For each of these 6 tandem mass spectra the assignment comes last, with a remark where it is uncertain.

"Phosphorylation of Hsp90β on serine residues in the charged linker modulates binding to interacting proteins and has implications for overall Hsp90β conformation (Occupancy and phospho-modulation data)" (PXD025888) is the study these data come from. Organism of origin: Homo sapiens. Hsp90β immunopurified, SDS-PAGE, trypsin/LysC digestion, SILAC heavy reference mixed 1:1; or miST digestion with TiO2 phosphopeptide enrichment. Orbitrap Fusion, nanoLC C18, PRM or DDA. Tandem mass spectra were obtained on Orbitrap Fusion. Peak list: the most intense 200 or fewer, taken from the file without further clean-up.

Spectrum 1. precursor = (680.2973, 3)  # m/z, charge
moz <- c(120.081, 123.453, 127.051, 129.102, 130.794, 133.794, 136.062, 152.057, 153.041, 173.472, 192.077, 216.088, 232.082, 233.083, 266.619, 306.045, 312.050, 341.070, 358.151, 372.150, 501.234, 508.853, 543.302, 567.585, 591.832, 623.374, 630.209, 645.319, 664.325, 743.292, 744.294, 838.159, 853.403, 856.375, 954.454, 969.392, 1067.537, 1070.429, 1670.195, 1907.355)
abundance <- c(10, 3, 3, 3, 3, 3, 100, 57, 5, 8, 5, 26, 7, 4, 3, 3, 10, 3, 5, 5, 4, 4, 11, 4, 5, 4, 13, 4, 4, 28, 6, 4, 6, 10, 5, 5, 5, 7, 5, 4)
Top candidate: not identified

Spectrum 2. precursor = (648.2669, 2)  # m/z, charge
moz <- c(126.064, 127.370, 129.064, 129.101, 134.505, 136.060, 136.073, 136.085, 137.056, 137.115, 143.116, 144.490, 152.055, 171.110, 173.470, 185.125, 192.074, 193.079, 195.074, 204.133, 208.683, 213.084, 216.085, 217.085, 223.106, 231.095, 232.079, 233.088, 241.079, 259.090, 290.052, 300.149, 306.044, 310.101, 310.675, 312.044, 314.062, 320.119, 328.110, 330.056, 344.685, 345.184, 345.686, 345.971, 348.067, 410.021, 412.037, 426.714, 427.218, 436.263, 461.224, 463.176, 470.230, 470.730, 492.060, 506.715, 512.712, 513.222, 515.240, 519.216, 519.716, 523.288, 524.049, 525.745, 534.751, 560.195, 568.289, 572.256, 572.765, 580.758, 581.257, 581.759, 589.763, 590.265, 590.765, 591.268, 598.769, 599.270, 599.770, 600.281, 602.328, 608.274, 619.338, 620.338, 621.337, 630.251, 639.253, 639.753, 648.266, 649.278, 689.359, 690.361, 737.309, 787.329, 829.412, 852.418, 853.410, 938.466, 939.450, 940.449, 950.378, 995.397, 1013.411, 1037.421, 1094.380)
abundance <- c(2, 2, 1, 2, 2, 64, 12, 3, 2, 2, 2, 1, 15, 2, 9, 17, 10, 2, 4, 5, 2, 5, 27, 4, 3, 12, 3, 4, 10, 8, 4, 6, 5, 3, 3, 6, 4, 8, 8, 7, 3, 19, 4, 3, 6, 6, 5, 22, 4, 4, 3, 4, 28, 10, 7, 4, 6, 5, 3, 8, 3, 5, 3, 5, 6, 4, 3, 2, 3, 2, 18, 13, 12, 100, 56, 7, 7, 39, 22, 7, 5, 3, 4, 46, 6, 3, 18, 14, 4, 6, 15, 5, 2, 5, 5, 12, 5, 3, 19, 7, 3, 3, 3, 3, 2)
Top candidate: EESYS[+79.9663]PSK[+8.0142]DR[+10.0083]
Conf.: 0.99
Lower-ranked matches: none close
PTMs: phosphorylation on S5, a heavy SILAC label on K8 and a heavy SILAC label on R10 | Formula: C37[13C]12H77N8[15N]6O24P | Bond coverage: 8 of 9
Fragment ions: y1 at 185.125, y2 at 300.149, y3 at 436.263, y4 at 523.288, y5 at 620.338, y5^2 at 310.675, y6 at 787.329, y7 at 950.378, y8 at 1037.421, y8^2 at 519.216, b2 at 259.090, y5-18 at 602.328, y6-98 at 689.359, y6-98^2 at 345.184, y7-98 at 852.418, y7-98^2 at 426.714, y8-98 at 939.450, y8-98^2 at 470.230, y9-98^2 at 534.751, b2-18 at 241.079, b3-18 at 328.110, b9-98 at 1013.411, b9-17 at 1094.380, a2 at 231.095, parent-98^2 at 599.270, parent-18^2 at 639.253, parent^2 at 648.266, Y immonium at 136.073, y6-98^2 iso1 at 345.686, y7-98^2 iso1 at 427.218, y8-98^2 iso1 at 470.730, y8^2 iso1 at 519.716, parent-98^2 iso1 at 599.770, parent-98^2 iso2 at 600.281, y5 iso1 at 621.337, parent-18^2 iso1 at 639.753, y6-98 iso1 at 690.361, y7-98 iso1 at 853.410, y8-98 iso1 at 940.449

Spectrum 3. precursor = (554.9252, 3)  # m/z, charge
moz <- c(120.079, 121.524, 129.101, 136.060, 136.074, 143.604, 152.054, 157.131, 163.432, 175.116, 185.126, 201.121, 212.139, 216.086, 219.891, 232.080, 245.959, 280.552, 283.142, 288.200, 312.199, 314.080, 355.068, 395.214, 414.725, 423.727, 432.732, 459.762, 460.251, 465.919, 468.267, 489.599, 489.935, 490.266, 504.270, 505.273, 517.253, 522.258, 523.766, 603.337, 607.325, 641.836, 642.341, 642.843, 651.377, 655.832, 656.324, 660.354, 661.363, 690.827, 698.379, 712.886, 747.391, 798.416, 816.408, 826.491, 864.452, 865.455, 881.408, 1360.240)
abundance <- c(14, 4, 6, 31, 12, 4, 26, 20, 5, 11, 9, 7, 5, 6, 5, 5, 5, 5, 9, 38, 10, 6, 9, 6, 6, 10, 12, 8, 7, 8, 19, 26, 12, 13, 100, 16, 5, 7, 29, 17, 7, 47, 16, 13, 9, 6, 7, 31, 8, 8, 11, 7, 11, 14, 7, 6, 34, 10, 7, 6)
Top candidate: ALS[+79.9663]RQLS[+79.9663]SGVSEIR
Conf.: 0.90
Lower-ranked matches: ALS[+79.9663]RQLSS[+79.9663]GVSEIR 0.05
The fragments leave the site open.
PTMs: phosphorylation on S3 and phosphorylation on S7 | Formula: C62H113N21O28P2 | Bond coverage: 7 of 13
Fragment ions (best match): y1 at 175.116, y2 at 288.200, y4 at 504.270, y5 at 603.337, y6 at 660.354, y7 at 747.391, b2 at 185.126, y8-98 at 816.408, y11-98^2 at 607.325, y12-98^2 at 690.827, b6-98 at 651.377, a2 at 157.131, parent-98^3 at 522.258, y4 iso1 at 505.273, y6 iso1 at 661.363

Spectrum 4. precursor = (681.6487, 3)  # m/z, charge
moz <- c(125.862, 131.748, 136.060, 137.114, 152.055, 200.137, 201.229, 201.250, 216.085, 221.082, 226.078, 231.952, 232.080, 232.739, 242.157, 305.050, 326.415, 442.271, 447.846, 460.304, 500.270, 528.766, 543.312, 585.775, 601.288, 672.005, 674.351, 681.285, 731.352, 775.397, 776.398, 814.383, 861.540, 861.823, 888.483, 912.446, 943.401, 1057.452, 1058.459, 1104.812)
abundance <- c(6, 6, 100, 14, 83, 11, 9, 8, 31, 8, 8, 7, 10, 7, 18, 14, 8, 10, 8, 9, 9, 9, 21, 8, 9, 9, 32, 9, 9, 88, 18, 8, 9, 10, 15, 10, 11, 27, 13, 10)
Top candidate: no confident match

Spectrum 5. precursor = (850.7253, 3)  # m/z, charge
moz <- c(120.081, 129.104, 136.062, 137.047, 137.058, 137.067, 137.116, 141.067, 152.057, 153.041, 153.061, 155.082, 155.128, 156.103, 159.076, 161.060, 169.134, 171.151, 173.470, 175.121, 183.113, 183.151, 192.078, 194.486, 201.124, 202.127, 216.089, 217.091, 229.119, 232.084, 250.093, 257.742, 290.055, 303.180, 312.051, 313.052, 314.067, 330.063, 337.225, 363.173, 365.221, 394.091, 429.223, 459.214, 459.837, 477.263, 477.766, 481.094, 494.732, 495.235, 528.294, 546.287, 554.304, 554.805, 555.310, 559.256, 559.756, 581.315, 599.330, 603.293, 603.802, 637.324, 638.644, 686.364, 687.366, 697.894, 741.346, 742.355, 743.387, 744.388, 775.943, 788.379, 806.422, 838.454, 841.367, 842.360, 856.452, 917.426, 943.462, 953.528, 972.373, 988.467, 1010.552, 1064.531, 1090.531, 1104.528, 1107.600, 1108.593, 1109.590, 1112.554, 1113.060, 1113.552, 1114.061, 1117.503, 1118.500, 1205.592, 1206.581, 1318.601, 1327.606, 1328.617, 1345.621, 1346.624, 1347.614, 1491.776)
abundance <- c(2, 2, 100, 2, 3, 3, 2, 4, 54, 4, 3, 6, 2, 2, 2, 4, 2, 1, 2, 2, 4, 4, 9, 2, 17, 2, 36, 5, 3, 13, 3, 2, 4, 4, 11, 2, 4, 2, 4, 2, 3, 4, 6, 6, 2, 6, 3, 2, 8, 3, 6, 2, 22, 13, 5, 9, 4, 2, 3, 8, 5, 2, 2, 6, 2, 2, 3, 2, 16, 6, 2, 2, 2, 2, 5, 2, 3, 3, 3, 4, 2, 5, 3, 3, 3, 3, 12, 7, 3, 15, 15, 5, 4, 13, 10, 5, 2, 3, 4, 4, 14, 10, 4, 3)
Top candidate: EVPGADRYQEAEPGPLGSAVGS[+79.9663]QR
Conf.: 0.95
Lower-ranked matches: none close
PTMs: phosphorylation on S22 | Formula: C104H165N32O41P | Bond coverage: 6 of 23
Fragment ions: y1 at 175.121, y2 at 303.180, y8 at 841.367, y12 at 1205.592, y12^2 at 603.293, y21^3 at 742.355, b2 at 229.119, b12 at 1345.621, y4-98 at 429.223, y5-98 at 528.294, y6-98 at 599.330, y7-98 at 686.364, y8-98 at 743.387, y9-98 at 856.452, y10-98 at 953.528, y10-98^2 at 477.263, y11-98 at 1010.552, y11-18 at 1090.531, y12-98 at 1107.600, y12-98^2 at 554.304, y22-98^2 at 1112.554, b12-18 at 1327.606, b14-18^2 at 741.346, a2 at 201.124, int. PGPL at 365.221, a2 iso1 at 202.127, y10-98^2 iso1 at 477.766, y12-98^2 iso1 at 554.805, y12-98^2 iso2 at 555.310, y12^2 iso1 at 603.802, y7-98 iso1 at 687.366, y8-98 iso1 at 744.388, y8 iso1 at 842.360, y12-98 iso1 at 1108.593, y12-98 iso2 at 1109.590, y22-98^2 iso1 at 1113.060, y22-98^2 iso2 at 1113.552, y22-98^2 iso3 at 1114.061, y12 iso1 at 1206.581, b12-18 iso1 at 1328.617, b12 iso1 at 1346.624, b12 iso2 at 1347.614

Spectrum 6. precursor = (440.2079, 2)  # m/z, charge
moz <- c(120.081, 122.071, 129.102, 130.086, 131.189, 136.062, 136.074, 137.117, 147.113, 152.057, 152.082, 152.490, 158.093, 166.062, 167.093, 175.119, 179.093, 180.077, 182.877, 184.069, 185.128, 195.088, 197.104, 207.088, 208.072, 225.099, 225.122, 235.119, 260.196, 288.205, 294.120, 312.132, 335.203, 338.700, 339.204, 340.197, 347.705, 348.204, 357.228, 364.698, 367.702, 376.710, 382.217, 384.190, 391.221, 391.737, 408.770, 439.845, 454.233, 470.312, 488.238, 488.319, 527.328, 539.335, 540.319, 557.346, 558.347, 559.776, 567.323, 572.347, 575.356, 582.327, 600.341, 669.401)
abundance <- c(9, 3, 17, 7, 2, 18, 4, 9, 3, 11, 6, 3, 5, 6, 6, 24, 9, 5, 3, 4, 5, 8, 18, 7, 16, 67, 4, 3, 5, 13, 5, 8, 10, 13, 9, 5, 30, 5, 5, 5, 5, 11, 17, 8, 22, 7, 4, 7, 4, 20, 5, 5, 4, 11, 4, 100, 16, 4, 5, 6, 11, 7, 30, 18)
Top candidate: SHSLS[+79.9663]IR
Conf.: 0.95
Lower-ranked matches: SHS[+79.9663]LSIR 0.05
The fragments leave the site open.
PTMs: phosphorylation on S5 | Formula: C33H59N12O14P | Bond coverage: 4 of 6
Fragment ions (best match): y1 at 175.119, y2 at 288.205, b2 at 225.099, b3 at 312.132, y1-17 at 158.093, y3-98 at 357.228, y4-98 at 470.312, y5-98 at 557.346, y6-98^2 at 347.705, b2-18 at 207.088, b3-18 at 294.120, a2 at 197.104, parent-98^2 at 391.221, y6-98^2 iso1 at 348.204, y5-98 iso1 at 558.347